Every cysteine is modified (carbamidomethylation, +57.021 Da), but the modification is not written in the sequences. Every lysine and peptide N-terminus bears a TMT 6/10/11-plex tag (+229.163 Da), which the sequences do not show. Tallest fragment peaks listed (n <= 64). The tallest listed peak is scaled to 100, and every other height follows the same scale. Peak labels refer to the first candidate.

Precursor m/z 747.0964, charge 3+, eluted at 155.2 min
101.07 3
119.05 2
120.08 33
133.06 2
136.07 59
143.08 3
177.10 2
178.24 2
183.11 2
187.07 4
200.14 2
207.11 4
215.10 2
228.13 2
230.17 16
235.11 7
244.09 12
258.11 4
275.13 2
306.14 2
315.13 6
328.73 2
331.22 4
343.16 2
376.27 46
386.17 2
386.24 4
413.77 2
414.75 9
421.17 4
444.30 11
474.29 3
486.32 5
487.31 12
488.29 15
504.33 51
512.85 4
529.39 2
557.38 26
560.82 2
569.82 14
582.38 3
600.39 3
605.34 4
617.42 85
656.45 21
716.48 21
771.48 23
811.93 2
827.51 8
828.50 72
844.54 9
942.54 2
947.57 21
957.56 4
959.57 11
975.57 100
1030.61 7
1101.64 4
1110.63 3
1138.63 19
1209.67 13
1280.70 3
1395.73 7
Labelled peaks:
  101.07 imm Q
  136.07 imm Y
  230.17 whole tag
  258.11 EQ internal
  376.27 y1
  386.17 QQE internal
  414.75 y5-NH3^2+
  486.32 y2-H2O
  504.33 y2
  560.82 b5-H2O^2+
  569.82 b5^2+
  600.39 y3-NH3
  617.42 y3
  716.48 y4
  811.93 b9^2+
  827.51 y5-H2O
  828.50 y5-NH3
  1101.64 y7
  1110.63 a5
  1138.63 b5
Candidate sequences:
1) YEQMKQQEVLQK [0.70]

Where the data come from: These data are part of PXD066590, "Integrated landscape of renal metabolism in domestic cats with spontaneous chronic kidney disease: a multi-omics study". Taxon: Felis catus. Experimental condition: material: kidney cortex. Peptides were produced with trypsin as the protease. Acquired on Orbitrap Fusion Lumos.